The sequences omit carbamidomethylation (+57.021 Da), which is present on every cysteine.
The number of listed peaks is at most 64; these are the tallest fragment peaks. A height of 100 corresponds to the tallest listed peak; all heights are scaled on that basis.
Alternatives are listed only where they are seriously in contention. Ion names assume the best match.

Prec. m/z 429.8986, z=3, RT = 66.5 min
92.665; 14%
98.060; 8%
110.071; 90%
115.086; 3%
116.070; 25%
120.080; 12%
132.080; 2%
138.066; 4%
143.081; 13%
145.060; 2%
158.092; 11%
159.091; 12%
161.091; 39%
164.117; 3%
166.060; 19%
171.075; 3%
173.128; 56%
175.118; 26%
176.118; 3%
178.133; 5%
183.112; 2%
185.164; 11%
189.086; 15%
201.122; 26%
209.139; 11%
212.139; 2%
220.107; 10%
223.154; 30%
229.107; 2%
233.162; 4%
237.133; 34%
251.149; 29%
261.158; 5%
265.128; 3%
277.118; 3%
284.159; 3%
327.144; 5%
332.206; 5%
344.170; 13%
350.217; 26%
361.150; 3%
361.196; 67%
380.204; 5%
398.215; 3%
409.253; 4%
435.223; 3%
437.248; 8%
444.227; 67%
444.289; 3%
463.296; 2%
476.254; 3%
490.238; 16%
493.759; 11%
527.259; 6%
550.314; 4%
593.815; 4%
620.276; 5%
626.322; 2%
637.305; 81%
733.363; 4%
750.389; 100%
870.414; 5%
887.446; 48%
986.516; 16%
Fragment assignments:
175.12,y1 +R
361.20,y2 +W
490.24,y3 +E
637.31,y4 +F
750.39,y5 +L
887.45,y6 +H
444.23,y6++
986.52,y7 +V
493.76,y7++
593.82,y9++ +SI
189.09,b2 +TS
158.09,y1-NH3
344.17,y2-NH3
620.28,y4-NH3
733.36,y5-NH3
870.41,y6-NH3
435.22,y6-H2O++
171.08,b2-H2O
284.16,b3-H2O
161.09,a2
173.13,int SI-CO
183.11,int SI-H2O
201.12,int SI
209.14,int VH-CO
223.15,int HL-CO
233.16,int LF-CO
237.13,int VH
251.15,int HL
261.16,int LF
277.12,int FE
350.22,int IVH
398.22,int HLF
437.25,int SIVH
463.30,int IVHL
527.26,int HLFE
110.07,immonium H
120.08,immonium F
159.09,immonium W
Putative peptide: TSIVHLFEWR
Probability correct: 99%
Mods: none
Molecular formula: C61H90N16O15
Theoretical neutral mass: 1286.6772 Da
Precursor mass error: -2.5 ppm
Explained intensity: 85%
Bonds covered: 9 of 9
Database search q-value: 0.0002
Observed mass: 1286.674 Da
Residues whose order the peaks leave open: none

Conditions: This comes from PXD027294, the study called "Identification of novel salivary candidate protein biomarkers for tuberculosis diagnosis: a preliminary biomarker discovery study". The sample derives from Homo sapiens. Salivary proteins methanol/chloroform precipitated, FASP trypsin digestion, C18 desalting; nanoLC C18 (60 min 6-40% acetonitrile gradient) on Q Exactive Orbitrap, top-10 data-dependent acquisition, positive mode. Recorded for this sample: material: saliva. Peptides were produced with trypsin as the protease. These are HCD spectra acquired on Q Exactive.